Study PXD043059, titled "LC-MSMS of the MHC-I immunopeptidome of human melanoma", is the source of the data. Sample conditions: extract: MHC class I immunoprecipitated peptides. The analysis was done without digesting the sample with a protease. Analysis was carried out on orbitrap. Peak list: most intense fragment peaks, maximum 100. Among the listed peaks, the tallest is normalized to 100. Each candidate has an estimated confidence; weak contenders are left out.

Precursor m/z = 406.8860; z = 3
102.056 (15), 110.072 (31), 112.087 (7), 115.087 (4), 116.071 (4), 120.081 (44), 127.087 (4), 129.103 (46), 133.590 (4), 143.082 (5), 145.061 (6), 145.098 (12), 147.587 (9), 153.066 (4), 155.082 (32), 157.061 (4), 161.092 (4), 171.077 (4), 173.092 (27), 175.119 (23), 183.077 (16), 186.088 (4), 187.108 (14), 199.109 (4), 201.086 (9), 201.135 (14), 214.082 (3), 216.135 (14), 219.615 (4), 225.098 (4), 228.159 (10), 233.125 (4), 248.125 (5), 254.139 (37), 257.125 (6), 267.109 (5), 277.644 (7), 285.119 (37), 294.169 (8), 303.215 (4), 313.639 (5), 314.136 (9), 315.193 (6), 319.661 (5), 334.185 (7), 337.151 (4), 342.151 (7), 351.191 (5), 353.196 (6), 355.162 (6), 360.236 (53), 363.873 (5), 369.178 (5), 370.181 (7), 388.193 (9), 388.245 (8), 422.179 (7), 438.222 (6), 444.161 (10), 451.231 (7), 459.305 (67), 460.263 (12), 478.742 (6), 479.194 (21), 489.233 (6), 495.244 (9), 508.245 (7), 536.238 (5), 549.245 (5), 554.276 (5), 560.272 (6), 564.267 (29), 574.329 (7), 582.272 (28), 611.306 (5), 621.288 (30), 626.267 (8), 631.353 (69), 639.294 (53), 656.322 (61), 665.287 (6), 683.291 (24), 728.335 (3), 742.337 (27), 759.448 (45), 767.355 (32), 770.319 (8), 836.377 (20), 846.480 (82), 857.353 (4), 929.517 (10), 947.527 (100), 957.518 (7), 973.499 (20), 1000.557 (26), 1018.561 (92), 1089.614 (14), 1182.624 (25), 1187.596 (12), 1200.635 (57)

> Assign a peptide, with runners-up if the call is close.
EAATSKGDVGKR
Match confidence: near certain
Other possibilities: none

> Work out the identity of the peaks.
102.06 (a_1) | 112.09 (imm(R-17)) | 115.09 (AA-28 internal) | 143.08 (AA internal) | 173.09 (a_2) | 175.12 (y_1) | 183.08 (b_2-18) | 201.09 (b_2) | 216.14 (SK internal) | 303.22 (y_2) | 355.16 (b_4-18) | 360.24 (y_3) | 363.87 (y_11^3) | 459.31 (y_4) | 574.33 (y_5) | 631.35 (y_6) | 742.34 (b_8-18) | 759.45 (y_7) | 846.48 (y_8) | 929.52 (y_9-18) | 947.53 (y_9) | 1000.56 (y_10-18) | 1018.56 (y_10)